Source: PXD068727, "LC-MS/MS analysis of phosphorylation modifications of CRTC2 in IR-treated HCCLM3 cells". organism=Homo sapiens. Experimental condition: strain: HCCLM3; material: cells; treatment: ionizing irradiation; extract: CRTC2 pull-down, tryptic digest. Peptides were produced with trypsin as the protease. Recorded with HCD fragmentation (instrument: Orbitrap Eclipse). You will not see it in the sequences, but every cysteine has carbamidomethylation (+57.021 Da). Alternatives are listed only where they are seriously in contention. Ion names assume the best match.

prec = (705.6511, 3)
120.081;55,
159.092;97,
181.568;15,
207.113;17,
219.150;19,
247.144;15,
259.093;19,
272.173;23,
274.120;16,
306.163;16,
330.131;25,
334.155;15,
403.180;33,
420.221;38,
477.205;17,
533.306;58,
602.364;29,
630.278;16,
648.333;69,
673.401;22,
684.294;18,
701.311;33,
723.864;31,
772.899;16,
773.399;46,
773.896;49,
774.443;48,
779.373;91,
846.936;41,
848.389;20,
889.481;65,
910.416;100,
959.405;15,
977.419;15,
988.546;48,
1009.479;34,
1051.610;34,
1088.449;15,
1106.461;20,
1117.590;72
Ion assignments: 420.221 (y4); 533.306 (y5 +I); 648.333 (y6 +D); 779.373 (y7 +M); 910.416 (y8 +M); 1009.479 (y9 +V); 630.278 (b6); 701.311 (b7 +A); 848.389 (b8 +F); 977.419 (b9 +E); 1106.461 (b10 +E); 684.294 (b7-NH3); 959.405 (b9-H2O); 1088.449 (b10-H2O); 259.093 (internal EE); 330.131 (internal AEE); 120.081 (imm(F))
Peptide call: QAEETAAFEEVMMDIGSTR
Certainty: firm, 99%
PTMs: none
Molecular formula: C87H139N23O34S2
Calculated monoisotopic mass: 2113.9296 Da
Error: +0.9 ppm
Intensity explained: 45%
Protein: CREB-regulated transcription coactivator 2 (CRTC2, Q53ET0)
Location: 33-51
Taxon: Homo sapiens
Measured neutral mass: 2113.931 Da